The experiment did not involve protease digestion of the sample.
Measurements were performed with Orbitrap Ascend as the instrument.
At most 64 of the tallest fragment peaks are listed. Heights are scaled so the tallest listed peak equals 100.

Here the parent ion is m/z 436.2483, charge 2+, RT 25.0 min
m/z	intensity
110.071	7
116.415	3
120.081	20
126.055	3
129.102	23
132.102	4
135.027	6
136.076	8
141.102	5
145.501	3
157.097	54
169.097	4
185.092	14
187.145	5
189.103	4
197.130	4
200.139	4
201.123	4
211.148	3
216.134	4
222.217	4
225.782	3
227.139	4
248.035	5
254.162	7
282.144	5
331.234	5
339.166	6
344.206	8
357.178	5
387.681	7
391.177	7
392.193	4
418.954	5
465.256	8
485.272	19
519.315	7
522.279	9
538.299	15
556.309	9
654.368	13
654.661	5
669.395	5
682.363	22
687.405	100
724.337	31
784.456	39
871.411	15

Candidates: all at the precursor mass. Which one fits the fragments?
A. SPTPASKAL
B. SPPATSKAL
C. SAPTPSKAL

B, sequence SPPATSKAL. Matched ions (b and y): 6 for A, 8 for B and 4 for C.

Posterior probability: 99%
Explained peaks:
ion	m/z
y1+	132.102
y3+	331.234
y5+	519.315
y7+	687.405
y7++	344.206
y8+	784.456
b2+	185.092
b3+	282.144
y4-NH3++	201.123
y7-H2O+	669.395
a2+	157.097
PA-CO internal	141.102
PA internal	169.097
KA internal	200.139
SK internal	216.134
PATS internal	357.178
PATSK internal	485.272
PATSKA internal	556.309